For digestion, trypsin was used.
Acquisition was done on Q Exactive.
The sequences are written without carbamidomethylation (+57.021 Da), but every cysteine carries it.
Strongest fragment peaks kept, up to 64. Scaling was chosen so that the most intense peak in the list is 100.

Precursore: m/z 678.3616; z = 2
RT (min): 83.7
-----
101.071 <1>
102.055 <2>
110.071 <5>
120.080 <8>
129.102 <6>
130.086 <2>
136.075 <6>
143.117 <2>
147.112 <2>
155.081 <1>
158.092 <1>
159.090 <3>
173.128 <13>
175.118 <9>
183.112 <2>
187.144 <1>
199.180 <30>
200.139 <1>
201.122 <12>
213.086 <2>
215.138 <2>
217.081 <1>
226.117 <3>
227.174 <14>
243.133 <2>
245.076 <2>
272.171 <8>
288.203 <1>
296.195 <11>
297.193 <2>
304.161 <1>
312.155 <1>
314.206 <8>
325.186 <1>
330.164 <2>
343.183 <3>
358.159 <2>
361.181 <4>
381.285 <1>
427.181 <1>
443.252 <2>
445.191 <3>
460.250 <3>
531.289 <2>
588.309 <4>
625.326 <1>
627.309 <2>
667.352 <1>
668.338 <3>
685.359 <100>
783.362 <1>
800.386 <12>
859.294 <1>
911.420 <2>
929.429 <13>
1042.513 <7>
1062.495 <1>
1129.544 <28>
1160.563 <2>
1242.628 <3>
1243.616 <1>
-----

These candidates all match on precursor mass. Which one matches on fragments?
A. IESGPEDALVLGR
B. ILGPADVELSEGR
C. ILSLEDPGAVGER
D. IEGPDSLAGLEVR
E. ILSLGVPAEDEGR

Choose C, ILSLEDPGAVGER.

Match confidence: 0.99
Fragment annotation:
175.118 y1
304.161 y2
361.181 y3
460.250 y4
531.289 y5
588.309 y6
685.359 y7
343.183 y7^2
800.386 y8
929.429 y9
1042.513 y10
1129.544 y11
1242.628 y12
227.174 b2
314.206 b3
158.092 y1-NH3
667.352 y7-H2O
668.338 y7-NH3
783.362 y8-NH3
911.420 y9-H2O
296.195 b3-H2O
199.180 a2
155.081 internal PG
173.128 internal LS-CO
183.112 internal LS-H2O
201.122 internal LS
213.086 internal DP
215.138 internal LE-CO
217.081 internal ED-CO
226.117 internal PGA
243.133 internal LE
245.076 internal ED
312.155 internal SLE-H2O
325.186 internal PGAV
330.164 internal SLE
358.159 internal LED
445.191 internal SLED
102.055 imm E